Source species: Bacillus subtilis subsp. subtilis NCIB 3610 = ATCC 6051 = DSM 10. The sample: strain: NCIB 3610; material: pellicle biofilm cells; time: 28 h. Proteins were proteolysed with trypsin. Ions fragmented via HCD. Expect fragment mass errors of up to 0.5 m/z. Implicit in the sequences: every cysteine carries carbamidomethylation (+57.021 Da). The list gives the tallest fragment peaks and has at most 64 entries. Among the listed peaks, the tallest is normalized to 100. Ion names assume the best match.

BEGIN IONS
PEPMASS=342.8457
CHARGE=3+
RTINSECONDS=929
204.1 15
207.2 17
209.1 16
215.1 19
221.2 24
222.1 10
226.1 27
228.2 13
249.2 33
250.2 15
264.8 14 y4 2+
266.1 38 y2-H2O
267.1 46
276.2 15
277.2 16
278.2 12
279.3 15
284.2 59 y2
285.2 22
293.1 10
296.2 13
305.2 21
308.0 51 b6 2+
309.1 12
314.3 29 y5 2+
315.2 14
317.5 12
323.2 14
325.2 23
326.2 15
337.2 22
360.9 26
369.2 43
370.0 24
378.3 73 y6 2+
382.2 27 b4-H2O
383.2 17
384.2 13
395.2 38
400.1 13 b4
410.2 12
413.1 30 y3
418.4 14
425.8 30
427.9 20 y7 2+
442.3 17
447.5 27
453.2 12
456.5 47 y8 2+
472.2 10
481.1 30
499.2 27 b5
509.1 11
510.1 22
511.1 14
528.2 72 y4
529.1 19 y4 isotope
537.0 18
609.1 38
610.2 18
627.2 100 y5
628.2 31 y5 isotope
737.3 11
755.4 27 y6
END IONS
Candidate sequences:
- DGVKVDEHK, 99%
Formula: C43H71N13O16; Calculated mass: 1025.5142 Da; Mass error: +1.1 ppm; Intensity explained: 43%; Protein: Iron-sulfur cluster assembly protein SufD (sufD, O32165); Protein's organism: Bacillus subtilis; Precursor neutral mass: 1025.515 Da